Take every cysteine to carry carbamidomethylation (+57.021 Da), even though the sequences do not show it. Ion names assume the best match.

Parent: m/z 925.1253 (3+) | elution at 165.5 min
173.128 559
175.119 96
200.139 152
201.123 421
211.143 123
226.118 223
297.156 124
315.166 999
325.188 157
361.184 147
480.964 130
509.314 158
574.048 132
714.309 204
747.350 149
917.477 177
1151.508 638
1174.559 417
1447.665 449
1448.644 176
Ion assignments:
mz,ion
175.119,y1+
361.184,y3+
714.309,y6+
1151.508,y10+
1447.665,y13+
201.123,b2+
315.166,b3+
297.156,b3-H2O+
173.128,a2+
211.143,internal IP
226.118,internal QP
325.188,internal NIP
Candidate: SLNIPLNALFDQPAQPQPDSHEGER - 90%
PTMs: none | Monoisotopic mass: 2772.3467 Da | Mass error: +2.6 ppm | Explained intensity: 74% | Bond coverage: 7 of 24 | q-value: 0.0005 | Protein's organism: Pseudomonas aeruginosa | Precursor neutral mass: 2772.354 Da | Order not shown by the fragments: S1-L2, I4-Q12, P13-Q15, P16-D19, S20-E22, G23-E24

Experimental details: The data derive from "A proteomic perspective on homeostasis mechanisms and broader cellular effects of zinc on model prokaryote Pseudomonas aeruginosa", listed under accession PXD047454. organism=Pseudomonas aeruginosa PAO1. Recorded for this sample: material: cells; medium: M9 minimal medium; time: 16 h (mid-log phase). The proteins had been digested by trypsin. The peptides were measured on Q Exactive.